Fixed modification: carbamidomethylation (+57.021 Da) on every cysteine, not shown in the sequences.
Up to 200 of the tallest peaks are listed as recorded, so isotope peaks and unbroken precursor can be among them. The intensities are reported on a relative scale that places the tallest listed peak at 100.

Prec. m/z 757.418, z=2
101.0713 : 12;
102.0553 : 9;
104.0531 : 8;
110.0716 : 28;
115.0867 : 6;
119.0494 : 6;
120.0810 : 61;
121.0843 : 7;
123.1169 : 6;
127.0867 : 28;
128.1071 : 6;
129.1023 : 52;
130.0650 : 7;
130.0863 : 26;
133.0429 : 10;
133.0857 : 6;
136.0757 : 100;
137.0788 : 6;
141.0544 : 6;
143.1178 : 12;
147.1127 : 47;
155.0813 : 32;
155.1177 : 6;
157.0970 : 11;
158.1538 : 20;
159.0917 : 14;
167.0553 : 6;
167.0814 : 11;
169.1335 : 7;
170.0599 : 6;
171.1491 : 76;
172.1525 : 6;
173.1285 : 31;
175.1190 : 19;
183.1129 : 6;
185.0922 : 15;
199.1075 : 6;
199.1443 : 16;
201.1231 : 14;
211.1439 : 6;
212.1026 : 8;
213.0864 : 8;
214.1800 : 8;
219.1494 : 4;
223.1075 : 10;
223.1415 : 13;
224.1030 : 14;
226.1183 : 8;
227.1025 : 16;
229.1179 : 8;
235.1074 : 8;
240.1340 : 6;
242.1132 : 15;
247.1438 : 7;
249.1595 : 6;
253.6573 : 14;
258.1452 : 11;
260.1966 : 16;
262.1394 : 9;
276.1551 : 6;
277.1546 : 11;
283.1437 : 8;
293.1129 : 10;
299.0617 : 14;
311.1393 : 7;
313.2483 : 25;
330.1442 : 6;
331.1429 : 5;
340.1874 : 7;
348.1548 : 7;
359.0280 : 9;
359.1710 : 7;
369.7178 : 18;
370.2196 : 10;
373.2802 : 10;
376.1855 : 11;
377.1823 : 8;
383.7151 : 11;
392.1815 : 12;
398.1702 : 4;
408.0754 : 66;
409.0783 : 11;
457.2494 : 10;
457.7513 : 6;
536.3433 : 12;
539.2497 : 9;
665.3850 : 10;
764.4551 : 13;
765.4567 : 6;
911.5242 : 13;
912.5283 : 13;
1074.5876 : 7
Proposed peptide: VVGPSYFVEYLIK
Confidence: near certain, 99%
Chemical formula: C75H112N14O19 | Theoretical neutral mass: 1512.8228 Da | Bonds covered: 9 of 12 | Source protein: Fetuin-B (Fetub, Q9QX79) | Organism: Rattus norvegicus | Peptide ends: one end was not made by the enzyme | Stretches of unproven order: G3-S5
Ion assignments: E immonium = 102.0553, F immonium = 120.0810, F immonium iso1 = 121.0843, y1-H2O = 129.1023, y1-NH3 = 130.0863, Y immonium = 136.0757, Y immonium iso1 = 137.0788, y1 = 147.1127, a2 = 171.1491, a2 iso1 = 172.1525, b2 = 199.1443, GPS-H2O internal = 224.1030, GPS internal = 242.1132, y2 = 260.1966, PSY-H2O internal = 330.1442, PSY internal = 348.1548, y3 = 373.2802, FVE internal = 376.1855, VEY internal = 392.1815, SYF internal = 398.1702, y4 = 536.3433, YFVE internal = 539.2497, y5 = 665.3850, y6 = 764.4551, y6 iso1 = 765.4567, y7 = 911.5242, y7 iso1 = 912.5283, y8 = 1074.5876

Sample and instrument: This sample is of Rattus norvegicus origin. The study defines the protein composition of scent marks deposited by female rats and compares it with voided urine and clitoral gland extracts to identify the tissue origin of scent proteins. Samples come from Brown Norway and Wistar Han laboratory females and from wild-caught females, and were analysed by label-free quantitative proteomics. Proteolysis: trypsin.